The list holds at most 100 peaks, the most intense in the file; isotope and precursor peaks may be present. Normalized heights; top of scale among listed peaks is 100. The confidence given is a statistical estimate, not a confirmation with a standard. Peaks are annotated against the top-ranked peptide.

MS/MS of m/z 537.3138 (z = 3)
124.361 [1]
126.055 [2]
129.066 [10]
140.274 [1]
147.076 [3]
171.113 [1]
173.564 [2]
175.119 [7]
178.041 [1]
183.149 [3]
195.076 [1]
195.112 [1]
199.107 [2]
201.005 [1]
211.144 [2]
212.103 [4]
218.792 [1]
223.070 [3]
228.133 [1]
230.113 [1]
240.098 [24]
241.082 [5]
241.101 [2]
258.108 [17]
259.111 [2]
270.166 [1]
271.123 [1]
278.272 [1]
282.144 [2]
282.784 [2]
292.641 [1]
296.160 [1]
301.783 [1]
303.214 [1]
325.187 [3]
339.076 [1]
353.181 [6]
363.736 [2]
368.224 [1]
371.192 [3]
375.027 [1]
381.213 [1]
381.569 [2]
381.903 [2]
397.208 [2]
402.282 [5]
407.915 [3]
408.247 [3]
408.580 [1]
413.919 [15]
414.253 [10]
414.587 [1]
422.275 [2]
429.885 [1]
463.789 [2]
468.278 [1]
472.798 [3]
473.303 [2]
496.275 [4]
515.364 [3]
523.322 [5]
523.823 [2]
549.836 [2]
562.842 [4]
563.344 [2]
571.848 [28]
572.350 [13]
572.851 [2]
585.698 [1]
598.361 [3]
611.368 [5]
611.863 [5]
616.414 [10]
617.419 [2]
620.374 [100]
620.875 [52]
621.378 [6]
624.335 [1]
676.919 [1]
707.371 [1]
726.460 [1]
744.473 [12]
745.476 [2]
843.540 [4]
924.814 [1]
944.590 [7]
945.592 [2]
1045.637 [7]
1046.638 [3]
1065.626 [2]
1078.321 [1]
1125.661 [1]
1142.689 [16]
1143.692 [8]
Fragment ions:
175.119 y1
303.214 y2
402.282 y3
515.364 y4
616.414 y5
744.473 y6
843.540 y7
422.275 y7 2+
944.590 y8
472.798 y8 2+
1045.637 y9
523.322 y9 2+
1142.689 y10
571.848 y10 2+
620.374 y11 2+
413.919 y11 3+
676.919 y12 2+
258.108 b2
371.192 b3
726.460 y6-H2O
363.736 y6-H2O 2+
463.789 y8-H2O 2+
1125.661 y10-NH3
562.842 y10-H2O 2+
611.368 y11-H2O 2+
611.863 y11-NH3 2+
240.098 b2-H2O
241.082 b2-NH3
353.181 b3-H2O
230.113 a2
171.113 internal PT-CO
183.149 internal LP-CO
195.112 internal PP
199.107 internal PT
211.144 internal LP
228.133 internal VQ
296.160 internal PPT
397.208 internal PPTT
496.275 internal PPTTV
624.335 internal PPTTVQ
241.101 b2-H2O M+1
259.111 b2 M+1
414.253 y11 3+ M+1
414.587 y11 3+ M+2
473.303 y8 2+ M+1
523.823 y9 2+ M+1
563.344 y10-H2O 2+ M+1
572.350 y10 2+ M+1
572.851 y10 2+ M+2
617.419 y5 M+1
620.875 y11 2+ M+1
621.378 y11 2+ M+2
745.476 y6 M+1
945.592 y8 M+1
1046.638 y9 M+1
1143.692 y10 M+1
Plausible peptides:
1. EQLPPTTVQTIVKR | 99%
Mods: none
Molecular formula: C71H124N20O22
Monoisotopic mass: 1608.9199 Da
Explained intensity: 86%
Backbone bonds with an ion: 12 of 13
Source protein: Kinesin-like protein KIF1C (KIF1C, O43896)
Species: Homo sapiens
Observed mass: 1608.920 Da

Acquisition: Digested with trypsin. Acquired on Orbitrap Fusion.